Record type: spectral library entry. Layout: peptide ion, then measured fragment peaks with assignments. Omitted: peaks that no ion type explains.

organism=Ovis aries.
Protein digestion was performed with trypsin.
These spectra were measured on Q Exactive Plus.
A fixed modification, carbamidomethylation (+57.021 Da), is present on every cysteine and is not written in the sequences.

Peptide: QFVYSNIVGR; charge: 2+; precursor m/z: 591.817
84.045 26 immonium Q-NH3
86.097 88 immonium L/I
101.071 21 a(1)
120.081 64 immonium F
136.076 100 immonium Y
158.092 10 y(1)-NH3
175.119 30 y(1)
232.140 9 y(2)
235.144 44 VY-CO internal
248.139 20 a(2)
258.124 20 b(2)-H2O
263.139 8 VY internal
276.134 10 b(2)
331.209 9 y(3)
357.191 8 b(3)-H2O
444.292 7 y(4)
558.335 11 y(5)
582.810 7 precursor-H2O^2
645.367 55 y(6)
808.430 44 y(7)
907.498 31 y(8)
933.487 19 b(8)-H2O
Confidence: confident, 99%

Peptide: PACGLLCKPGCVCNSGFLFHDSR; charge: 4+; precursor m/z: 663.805
257.622 16 y(4)^2
262.151 100 y(2)
289.094 13 ACG internal
315.111 22 PGC internal
329.127 22 b(3)
331.144 37 CGL internal
377.177 27 y(3)
386.145 18 b(4)
471.239 23 a(5)
499.233 33 b(5)
514.239 62 y(4)
612.316 17 b(6)
661.305 86 y(5)
774.391 47 y(6)
876.883 22 y(15)^2
882.425 18 b(8)-H2O
921.469 32 y(7)
978.478 38 y(8)
1065.511 24 y(9)
1162.543 14 y(20)^2
1179.549 19 y(10)
1339.585 25 y(11)
1752.768 16 y(15)
1753.770 18 y(15) 13C
Confidence: confident, 99%

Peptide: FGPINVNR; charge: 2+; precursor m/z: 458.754
70.066 74 immonium P
72.081 39 immonium V
86.097 100 immonium L/I
87.056 5 immonium N
120.081 56 immonium F
127.087 6 GP-CO internal
155.081 9 GP internal
158.093 4 y(1)-NH3
175.119 24 y(1)
183.149 23 PI-CO internal
187.087 9 b(2)-H2O
205.098 4 b(2)
211.144 4 PI internal
289.162 4 y(2)
356.709 9 y(6)^2
388.230 5 y(3)
485.244 4 y(4)-NH3
502.272 32 y(4)
615.358 14 y(5)
712.409 6 y(6)
769.430 6 y(7)
Confidence: confident, 99%

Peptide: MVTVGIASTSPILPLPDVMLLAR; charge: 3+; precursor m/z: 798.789
171.113 3 GI internal
173.128 5 VT-CO internal
175.119 8 y(1)
183.149 31 PI-CO internal
185.092 3 SP internal
201.123 7 VT internal
203.121 14 a(2)
211.144 16 PI internal
213.087 7 PD internal
231.116 11 b(2)
258.145 4 TVG internal
298.175 2 SPI internal
312.155 4 PDV internal
314.153 9 b(3)-H2O
324.227 6 PIL internal
332.163 7 b(3)
341.217 2 VGIA internal
359.238 3 y(3)
411.258 2 SPIL internal
413.220 4 b(4)-H2O
443.197 4 PDVM internal
457.761 7 y(8)^2
470.239 3 b(5)-H2O
472.323 4 y(4)
573.343 2 a(6)
583.324 4 b(6)-H2O
601.339 5 b(6)
603.364 9 y(5)
654.365 5 b(7)-H2O
672.374 4 b(7)
702.435 28 y(6)
741.397 5 b(8)-H2O
759.412 4 b(8)
817.459 7 y(7)
897.478 3 y(8)-NH3
914.511 73 y(8)
929.477 6 b(10)-H2O
1027.592 7 y(9)
1124.650 100 y(10)
1237.728 7 y(11)
1447.859 7 y(13)
Confidence: confident, 98%

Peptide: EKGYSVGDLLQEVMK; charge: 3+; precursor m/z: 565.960
129.102 100 y(1)-H2O
130.086 36 y(1)-NH3
136.076 53 immonium Y
147.113 57 y(1)
240.134 39 b(2)-H2O
278.153 37 y(2)
286.141 14 GDL internal
339.165 17 QEV-H2O internal
342.205 11 DLL internal
357.176 24 QEV internal
371.191 21 LQE internal
377.221 27 y(3)
506.261 27 y(4)
547.249 19 b(5)-H2O
616.309 17 y(5)-H2O
617.299 51 y(5)-NH3
634.324 73 y(5)
691.347 17 y(12)^2
747.407 79 y(6)
818.369 11 b(8)-H2O
836.377 40 b(8)
860.488 11 y(7)
931.456 12 b(9)-H2O
949.468 14 b(9)
1032.535 15 y(9)
Confidence: confident, 99%